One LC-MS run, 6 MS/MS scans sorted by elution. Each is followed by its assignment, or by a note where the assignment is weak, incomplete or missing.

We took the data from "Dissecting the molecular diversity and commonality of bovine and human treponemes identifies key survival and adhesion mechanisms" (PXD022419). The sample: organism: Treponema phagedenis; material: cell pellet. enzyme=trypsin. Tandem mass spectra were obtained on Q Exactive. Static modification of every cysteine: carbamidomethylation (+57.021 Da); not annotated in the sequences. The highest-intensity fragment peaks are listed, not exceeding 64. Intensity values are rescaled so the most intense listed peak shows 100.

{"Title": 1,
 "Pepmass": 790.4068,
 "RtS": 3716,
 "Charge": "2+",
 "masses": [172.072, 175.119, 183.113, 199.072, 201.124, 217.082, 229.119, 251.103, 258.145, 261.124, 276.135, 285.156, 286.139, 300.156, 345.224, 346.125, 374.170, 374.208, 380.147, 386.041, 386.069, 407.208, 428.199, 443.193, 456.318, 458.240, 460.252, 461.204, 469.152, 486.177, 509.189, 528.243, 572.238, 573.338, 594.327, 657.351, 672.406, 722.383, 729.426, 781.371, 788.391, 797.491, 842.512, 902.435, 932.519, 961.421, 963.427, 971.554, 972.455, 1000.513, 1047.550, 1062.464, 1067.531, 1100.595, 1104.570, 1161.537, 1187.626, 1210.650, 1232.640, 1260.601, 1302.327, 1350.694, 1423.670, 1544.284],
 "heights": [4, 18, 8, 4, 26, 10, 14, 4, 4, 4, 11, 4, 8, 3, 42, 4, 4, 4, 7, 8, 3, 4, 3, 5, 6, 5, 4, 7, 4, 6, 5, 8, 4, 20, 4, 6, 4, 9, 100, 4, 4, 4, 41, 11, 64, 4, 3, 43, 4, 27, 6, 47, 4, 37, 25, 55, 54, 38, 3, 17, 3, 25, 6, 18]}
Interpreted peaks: 175.119 is y1, 345.224 is y3, 460.252 is y4, 573.338 is y5, 672.406 is y6, 729.426 is y7, 842.512 is y8, 971.554 is y9, 1100.595 is y10, 1187.626 is y11, 1350.694 is y12, 229.119 is b2, 374.170 is b3-H2O, 461.204 is b4-H2O, 201.124 is a2, 199.072 is int(SE-H2O), 217.082 is int(SE), 251.103 is int(YS), 286.139 is int(LDG), 300.156 is int(EIG), 346.125 is int(SEE), 380.147 is int(YSE), 509.189 is int(YSEE)
Proposed peptides:
  EVYSEEIGVLDGIR at M+1 0.90
Chemical formula: C69H111N17O25
Probably mixed in: GTIGFPGGCNPVPIPYIVHDEK, charge 3, m/z 789.73; its peaks: 528.243 is y4, 961.421 is b10, 1000.513 is y8, 1210.650 is y10

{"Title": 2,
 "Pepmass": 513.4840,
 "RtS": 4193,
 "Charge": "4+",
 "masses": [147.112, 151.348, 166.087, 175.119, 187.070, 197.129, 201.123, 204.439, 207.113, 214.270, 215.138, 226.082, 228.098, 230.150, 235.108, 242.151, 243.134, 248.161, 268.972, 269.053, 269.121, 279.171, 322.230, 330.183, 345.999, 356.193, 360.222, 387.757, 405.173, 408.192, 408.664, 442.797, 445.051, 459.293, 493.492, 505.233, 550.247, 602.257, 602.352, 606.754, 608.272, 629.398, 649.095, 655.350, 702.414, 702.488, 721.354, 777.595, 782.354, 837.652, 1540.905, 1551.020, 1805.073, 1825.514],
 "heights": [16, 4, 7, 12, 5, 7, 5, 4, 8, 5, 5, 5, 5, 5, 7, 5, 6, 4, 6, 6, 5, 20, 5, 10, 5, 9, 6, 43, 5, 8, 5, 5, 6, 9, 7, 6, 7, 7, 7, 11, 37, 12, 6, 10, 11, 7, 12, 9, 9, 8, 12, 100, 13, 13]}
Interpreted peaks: nothing assigned
Proposed peptides: unknown

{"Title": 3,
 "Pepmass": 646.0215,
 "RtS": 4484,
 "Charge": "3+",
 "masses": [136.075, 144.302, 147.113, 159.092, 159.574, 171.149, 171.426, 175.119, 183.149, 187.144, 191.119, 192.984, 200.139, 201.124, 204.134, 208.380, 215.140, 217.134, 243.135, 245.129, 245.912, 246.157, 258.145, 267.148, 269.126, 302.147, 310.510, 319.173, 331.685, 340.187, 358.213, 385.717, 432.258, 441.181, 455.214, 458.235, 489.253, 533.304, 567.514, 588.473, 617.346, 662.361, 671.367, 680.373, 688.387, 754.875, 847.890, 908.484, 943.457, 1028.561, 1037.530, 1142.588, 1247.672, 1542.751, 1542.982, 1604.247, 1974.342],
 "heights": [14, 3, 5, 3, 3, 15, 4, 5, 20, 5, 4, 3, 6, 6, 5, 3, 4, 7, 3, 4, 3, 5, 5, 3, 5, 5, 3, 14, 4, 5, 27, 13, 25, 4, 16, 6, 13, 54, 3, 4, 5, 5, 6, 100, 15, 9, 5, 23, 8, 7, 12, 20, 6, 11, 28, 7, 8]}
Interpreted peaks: nothing assigned
Proposed peptides: none found

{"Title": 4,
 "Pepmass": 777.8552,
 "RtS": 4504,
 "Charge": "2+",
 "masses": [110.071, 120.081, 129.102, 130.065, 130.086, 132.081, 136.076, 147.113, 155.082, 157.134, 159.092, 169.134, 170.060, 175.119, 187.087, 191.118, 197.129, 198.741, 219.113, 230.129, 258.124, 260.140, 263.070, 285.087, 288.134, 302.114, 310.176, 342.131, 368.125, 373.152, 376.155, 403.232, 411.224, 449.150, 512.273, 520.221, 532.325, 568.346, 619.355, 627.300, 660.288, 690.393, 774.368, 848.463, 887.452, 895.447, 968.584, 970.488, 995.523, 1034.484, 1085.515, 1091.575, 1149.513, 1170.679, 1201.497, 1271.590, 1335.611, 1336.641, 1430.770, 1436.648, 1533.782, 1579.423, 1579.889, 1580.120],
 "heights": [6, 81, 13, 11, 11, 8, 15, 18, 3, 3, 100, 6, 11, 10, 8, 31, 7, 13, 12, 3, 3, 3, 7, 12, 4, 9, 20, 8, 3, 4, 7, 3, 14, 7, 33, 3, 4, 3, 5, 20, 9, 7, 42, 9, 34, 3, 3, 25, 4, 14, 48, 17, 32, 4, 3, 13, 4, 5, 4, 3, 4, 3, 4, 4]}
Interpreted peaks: nothing assigned
Proposed peptides: unassigned
Some peaks fit a peptide that may have been co-isolated: FAWDM(ox)LFDTTYK, charge 2, m/z 777.35; its peaks: 147.113 is y1, 219.113 is b2, 310.176 is y2, 411.224 is y3, 512.273 is y4, 520.221 is b4, 627.300 is y5, 774.368 is y6, 887.452 is y7, 1034.484 is y8, 1149.513 is y9

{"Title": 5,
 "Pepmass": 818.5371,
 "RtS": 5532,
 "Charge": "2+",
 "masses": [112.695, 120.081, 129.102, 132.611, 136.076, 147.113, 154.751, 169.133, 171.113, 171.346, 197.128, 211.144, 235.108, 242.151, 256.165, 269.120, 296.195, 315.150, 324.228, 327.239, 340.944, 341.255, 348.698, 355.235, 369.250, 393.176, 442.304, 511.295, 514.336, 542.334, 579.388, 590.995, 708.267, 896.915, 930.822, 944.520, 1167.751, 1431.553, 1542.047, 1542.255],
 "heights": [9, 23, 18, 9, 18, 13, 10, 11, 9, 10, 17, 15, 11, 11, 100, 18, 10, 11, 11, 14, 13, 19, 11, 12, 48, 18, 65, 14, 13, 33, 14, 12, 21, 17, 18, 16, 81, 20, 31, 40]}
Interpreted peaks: nothing assigned
Proposed peptides: unknown

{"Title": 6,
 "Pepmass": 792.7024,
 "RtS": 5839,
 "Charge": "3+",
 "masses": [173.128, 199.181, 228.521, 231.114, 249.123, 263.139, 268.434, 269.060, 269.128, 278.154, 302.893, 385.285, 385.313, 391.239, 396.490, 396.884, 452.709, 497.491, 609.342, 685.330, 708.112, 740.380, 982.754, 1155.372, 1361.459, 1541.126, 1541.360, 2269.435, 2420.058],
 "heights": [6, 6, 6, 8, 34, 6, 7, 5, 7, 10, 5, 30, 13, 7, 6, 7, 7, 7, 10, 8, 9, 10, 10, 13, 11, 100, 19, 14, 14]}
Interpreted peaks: 278.154 is y2, 391.239 is y3, 609.342 is y5, 740.380 is y6, 249.123 is a2
Proposed peptides:
  EFFESAHLSSEGSLDMFAIMK 0.60